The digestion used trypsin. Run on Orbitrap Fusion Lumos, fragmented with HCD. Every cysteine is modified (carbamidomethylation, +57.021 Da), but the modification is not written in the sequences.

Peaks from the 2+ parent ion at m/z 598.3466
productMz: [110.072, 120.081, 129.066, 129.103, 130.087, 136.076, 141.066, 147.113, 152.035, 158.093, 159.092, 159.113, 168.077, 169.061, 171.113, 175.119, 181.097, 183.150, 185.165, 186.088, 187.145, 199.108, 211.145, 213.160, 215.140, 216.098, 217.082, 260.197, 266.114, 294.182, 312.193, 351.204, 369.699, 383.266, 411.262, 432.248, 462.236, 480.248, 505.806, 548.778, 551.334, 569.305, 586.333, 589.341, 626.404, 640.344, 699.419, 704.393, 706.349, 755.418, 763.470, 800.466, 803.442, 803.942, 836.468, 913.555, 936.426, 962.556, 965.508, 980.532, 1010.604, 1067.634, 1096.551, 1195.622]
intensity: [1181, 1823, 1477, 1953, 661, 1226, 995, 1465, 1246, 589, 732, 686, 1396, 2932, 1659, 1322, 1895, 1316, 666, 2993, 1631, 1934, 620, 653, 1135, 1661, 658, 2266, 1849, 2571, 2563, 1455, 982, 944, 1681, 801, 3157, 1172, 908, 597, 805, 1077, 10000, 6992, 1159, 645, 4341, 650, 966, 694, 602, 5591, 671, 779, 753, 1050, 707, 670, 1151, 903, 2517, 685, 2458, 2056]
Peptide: QGPLTLPNLSR (99%)
Molecular formula: C52H90N16O16 | Share of listed intensity explained: 53% | Cleavages seen: 7 of 10 | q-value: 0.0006 | Order not fixed by the main ion series: P7-S10
Peak labels: {"158.093": "a2", "168.077": "b2-H2O", "169.061": "b2-NH3", "175.119": "y1", "183.150": "internal PL-CO", "186.088": "b2", "187.145": "internal LT-CO", "211.145": "internal PL", "215.140": "internal LT", "266.114": "b3-NH3", "294.182": "internal PLT-H2O", "312.193": "internal PLT", "480.248": "b5-NH3", "505.806": "y9++", "569.305": "y5-NH3", "586.333": "y5", "589.341": "parent-H2O++", "699.419": "y6", "800.466": "y7", "803.442": "b8-H2O", "913.555": "y8", "1010.604": "y9", "1067.634": "y10"}